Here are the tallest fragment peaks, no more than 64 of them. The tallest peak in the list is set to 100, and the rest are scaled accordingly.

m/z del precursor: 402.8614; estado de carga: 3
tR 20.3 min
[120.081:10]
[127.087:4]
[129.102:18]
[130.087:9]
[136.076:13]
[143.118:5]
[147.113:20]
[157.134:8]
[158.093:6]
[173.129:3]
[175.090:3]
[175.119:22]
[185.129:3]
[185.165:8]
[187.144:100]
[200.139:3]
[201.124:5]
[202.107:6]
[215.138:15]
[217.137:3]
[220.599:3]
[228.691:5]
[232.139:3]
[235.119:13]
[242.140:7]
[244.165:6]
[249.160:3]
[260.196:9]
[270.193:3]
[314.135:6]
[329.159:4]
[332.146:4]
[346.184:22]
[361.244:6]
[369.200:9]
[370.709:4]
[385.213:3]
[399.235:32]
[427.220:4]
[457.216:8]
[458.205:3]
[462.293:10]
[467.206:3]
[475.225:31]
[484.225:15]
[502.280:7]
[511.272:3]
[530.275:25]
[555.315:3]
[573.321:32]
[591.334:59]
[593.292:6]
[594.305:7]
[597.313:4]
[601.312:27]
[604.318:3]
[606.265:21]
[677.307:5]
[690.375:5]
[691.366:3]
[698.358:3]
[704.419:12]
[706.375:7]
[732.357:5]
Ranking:
- RLEMAMENGR	99%
Modified residues: none
Molecular formula: C47H83N17O16S2
Theoretical neutral mass: 1205.5645 Da
Mass error: -1.8 ppm
Precursor neutral mass: 1205.562 Da
Annotation: b2-NH3++ = 127.087, y1-NH3+ = 158.093, y1+ = 175.119, y2+ = 232.139, b2+ = 270.193, y3-NH3+ = 329.159, y3+ = 346.184, b3+ = 399.235, y4-H2O+ = 457.216, y4+ = 475.225, a4+ = 502.280, b4+ = 530.275, a5+ = 573.321, b5+ = 601.312, y5+ = 606.265, y6+ = 677.307, b6+ = 732.357

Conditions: Digestion enzyme: trypsin. Note that the data were acquired on Q Exactive HF with HCD fragmentation.